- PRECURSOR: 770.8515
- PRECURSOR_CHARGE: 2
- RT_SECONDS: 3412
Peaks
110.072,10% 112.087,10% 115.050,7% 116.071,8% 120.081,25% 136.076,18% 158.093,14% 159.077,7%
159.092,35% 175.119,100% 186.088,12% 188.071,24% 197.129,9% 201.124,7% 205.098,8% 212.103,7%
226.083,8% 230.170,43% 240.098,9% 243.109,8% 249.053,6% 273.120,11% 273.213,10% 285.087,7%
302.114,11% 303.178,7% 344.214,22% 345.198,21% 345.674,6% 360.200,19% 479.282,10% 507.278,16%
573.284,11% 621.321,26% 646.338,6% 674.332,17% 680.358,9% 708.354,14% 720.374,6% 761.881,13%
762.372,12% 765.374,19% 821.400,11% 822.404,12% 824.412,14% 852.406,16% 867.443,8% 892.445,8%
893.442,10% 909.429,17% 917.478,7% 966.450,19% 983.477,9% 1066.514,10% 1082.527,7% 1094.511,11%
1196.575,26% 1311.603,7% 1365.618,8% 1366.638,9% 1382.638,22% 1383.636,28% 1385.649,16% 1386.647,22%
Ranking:
* [+229.1629]-NYNSGSGGQQNW [99%]
Bonds covered: 10 of 11
Termini: one end was not made by the enzyme
Interpreted peaks: 230.170 (intact tag), 159.092 (immonium W), 621.321 (b3+), 344.214 (b1+), 966.450 (b8+), 765.374 (b5+), 136.076 (immonium Y), 909.429 (b7+), 852.406 (b6+), 507.278 (b2+), 824.412 (a6+), 708.354 (b4+), 1094.511 (b9+), 302.114 (y2-NH3+), 1066.514 (a9+), 479.282 (a2+), 680.358 (a4+), 205.098 (y1+), 243.109 (internal GGQ)

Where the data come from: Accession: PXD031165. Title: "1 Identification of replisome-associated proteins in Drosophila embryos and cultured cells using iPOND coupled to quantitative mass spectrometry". Organism of origin: Drosophila melanogaster. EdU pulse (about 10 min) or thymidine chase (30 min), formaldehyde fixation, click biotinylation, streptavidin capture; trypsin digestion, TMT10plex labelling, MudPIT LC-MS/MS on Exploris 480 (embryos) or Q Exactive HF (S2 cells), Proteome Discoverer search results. Experimental condition: extract: iPOND streptavidin pull-down of EdU-labelled nascent chromatin; multiplexed conditions: EdU pulse and thymidine chase replicates. Cleaved with trypsin. Spectra were acquired by HCD fragmentation.